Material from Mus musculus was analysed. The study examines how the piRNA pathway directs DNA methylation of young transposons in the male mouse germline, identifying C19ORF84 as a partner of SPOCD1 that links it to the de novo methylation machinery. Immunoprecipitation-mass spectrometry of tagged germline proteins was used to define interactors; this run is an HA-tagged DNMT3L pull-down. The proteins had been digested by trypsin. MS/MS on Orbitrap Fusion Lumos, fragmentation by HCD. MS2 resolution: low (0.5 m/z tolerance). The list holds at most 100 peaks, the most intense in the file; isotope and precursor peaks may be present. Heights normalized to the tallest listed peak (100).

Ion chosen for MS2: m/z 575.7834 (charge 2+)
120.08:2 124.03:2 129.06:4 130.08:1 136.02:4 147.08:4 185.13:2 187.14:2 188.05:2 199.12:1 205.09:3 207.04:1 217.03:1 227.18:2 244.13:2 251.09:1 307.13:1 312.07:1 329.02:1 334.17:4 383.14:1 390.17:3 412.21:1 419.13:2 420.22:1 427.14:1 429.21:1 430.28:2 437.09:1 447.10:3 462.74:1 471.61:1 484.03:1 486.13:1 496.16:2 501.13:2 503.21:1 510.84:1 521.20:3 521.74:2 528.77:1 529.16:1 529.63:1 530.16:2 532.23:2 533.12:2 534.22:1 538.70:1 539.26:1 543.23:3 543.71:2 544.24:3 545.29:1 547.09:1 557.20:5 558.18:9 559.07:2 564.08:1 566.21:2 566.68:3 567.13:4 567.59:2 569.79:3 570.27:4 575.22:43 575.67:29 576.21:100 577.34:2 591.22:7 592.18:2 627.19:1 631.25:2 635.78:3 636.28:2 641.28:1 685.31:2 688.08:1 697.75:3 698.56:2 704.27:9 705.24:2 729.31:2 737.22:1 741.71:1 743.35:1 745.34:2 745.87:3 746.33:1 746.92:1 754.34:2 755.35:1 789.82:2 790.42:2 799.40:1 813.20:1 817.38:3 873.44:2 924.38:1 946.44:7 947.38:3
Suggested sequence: GM[Oxidation]EILGNLC[Carbamidomethyl]K
Probability: 99%
Other contenders: -
Modified residues: oxidation on M2 and carbamidomethylation on C9
Calculated mass: 1149.5522 Da
Precursor mass error: +0.0 ppm
Matched intensity: 16%
Organism: Mus musculus
Neutral mass: 1149.552 Da
Identified fragments: 129.06 y1-H2O, 147.08 y1, 205.09 b2, 307.13 y2, 334.17 b3, 419.13 a4, 420.22 y3, 429.21 b4-H2O, 447.10 b4, 534.22 y4, 566.68 precursor-H2O++, 591.22 y5, 592.18 y5 isotope, 704.27 y6, 705.24 y6 isotope, 817.38 y7, 946.44 y8, 947.38 y8 isotope